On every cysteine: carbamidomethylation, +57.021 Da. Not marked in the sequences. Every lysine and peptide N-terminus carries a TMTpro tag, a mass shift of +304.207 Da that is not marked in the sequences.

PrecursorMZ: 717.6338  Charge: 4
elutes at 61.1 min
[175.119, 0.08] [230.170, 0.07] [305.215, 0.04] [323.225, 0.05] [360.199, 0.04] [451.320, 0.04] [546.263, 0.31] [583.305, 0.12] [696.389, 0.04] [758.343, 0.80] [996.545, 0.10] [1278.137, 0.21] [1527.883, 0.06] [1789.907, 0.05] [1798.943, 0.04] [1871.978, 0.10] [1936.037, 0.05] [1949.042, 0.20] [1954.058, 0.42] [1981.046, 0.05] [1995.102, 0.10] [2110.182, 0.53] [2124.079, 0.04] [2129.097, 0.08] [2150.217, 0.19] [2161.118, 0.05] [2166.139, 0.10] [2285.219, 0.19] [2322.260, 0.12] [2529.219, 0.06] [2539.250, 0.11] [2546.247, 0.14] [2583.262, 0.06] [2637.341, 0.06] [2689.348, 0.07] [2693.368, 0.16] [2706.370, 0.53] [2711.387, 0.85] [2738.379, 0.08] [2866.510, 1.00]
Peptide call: YDLSGRPLNIKEDPDGENAR, probable
PTMs: only the fixed ones | Mass error: -0.3 ppm | Intensity explained: 33% | Cleavages seen: 7 of 19 | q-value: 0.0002 | Residues whose order the peaks leave open: Y1-D2, S4-R6, P7-D13, P14-D15, G16-E17, N18-A19
Ion assignments: 175.119 = y1 | 305.215 = intact tag | 360.199 = y3 | 546.263 = y5 | 583.305 = b2 | 696.389 = b3 | 758.343 = y7 | 996.545 = b6 | 1871.978 = y14 | 2110.182 = b13 | 2285.219 = y18 | 2322.260 = b15

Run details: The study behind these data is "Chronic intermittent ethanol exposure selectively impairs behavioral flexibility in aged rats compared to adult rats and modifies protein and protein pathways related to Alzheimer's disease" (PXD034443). Origin (species): Rattus norvegicus. Experimental condition: material: hippocampus; time: young adult (8 weeks old at start); tmt mix: ethanol gavage and water gavage rats; fraction: 2. The proteins had been digested by trypsin. Mass spectrometer: Q Exactive HF.